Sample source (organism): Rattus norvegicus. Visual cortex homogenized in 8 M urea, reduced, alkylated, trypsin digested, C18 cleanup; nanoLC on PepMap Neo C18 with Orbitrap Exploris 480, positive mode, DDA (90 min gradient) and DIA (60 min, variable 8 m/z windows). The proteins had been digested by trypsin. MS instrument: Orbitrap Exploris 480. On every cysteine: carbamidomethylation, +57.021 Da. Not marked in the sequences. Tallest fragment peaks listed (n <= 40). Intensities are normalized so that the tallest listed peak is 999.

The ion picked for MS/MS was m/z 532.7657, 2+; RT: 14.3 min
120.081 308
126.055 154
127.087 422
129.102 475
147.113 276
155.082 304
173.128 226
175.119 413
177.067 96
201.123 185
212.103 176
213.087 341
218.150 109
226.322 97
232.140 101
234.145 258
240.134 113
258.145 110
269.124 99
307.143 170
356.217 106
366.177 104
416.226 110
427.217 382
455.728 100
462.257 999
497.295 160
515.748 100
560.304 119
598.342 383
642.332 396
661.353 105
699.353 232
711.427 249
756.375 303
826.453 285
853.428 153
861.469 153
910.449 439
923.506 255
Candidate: GPGPGGPGGAGGAR
Est. probability: 90%
Modifications: none | Formula: C43H69N17O15 | Precursor error: +0.9 ppm | Backbone bonds with an ion: 6 of 13 | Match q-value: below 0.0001 | Protein: Neurogranin (Nrgn, Q04940) | Residues: 55-68 | Neutral mass: 1063.517 Da
Peak assignments: a2 127.09, b2 155.08, y1 175.12, b3 212.10, int(GPGG) 269.12, b5 366.18, y11 2+ 427.22, y12 2+ 455.73, y8 642.33, y9 699.35, y10 756.38, y11 853.43, y12 910.45
Likely also present: AAPDITGHKR, 2+, precursor 533.29. Ions: b3 240.13, y4 497.30, y5 598.34, y6 711.43, y7 826.45, y8 923.51